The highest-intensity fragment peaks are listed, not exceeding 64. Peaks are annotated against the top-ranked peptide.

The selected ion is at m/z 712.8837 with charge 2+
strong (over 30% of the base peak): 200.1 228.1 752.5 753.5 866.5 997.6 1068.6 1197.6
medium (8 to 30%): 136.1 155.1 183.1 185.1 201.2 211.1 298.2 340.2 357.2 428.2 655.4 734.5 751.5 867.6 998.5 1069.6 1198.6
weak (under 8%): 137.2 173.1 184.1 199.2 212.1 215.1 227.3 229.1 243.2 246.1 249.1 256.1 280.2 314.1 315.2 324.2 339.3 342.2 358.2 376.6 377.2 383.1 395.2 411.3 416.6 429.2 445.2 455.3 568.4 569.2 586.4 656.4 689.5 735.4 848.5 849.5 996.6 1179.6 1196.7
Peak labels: 185.1: y1 +R(+10.01), 298.2: y2 +L, 445.2: y3 +F, 655.4: y5 +PL, 752.5: y6 +P, 866.5: y7 +N, 997.6: y8 +M, 1068.6: y9 +A, 1197.6: y10 +E, 228.1: b2 +NL, 357.2: b3 +E, 428.2: b4 +A, 280.2: y2-H2O, 734.5: y6-H2O, 848.5: y7-H2O, 1179.6: y10-H2O, 211.1: b2-NH3, 340.2: b3-NH3, 411.3: b4-NH3, 200.1: a2, 358.2: b3 13C, 429.2: b4 13C, 753.5: y6 13C, 867.6: y7 13C, 998.5: y8 13C, 1069.6: y9 13C, 1198.6: y10 13C
Top hit: NLEAMNPPLFLR(+10.01)
Confidence: very strong
Calculated monoisotopic mass: 1423.7521 Da
Precursor error: +0.5 ppm
Backbone bonds with an ion: 9 of 11
Source protein: Ubiquitin conjugation factor E4 A (UBE4A, Q14139)
Residues: 775-786
Taxon: Homo sapiens
Precursor neutral mass: 1423.753 Da
Stretches of unproven order: N1-L2, P8-L9

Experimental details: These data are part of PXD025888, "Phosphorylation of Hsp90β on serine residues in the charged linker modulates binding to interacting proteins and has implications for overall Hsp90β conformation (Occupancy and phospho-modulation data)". This sample is of Homo sapiens origin. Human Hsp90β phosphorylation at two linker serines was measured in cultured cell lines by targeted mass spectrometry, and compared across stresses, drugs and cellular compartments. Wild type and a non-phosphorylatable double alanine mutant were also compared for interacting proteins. Spectra from Orbitrap Fusion. Fragments were measured at unit resolution, so match them within 0.5 m/z.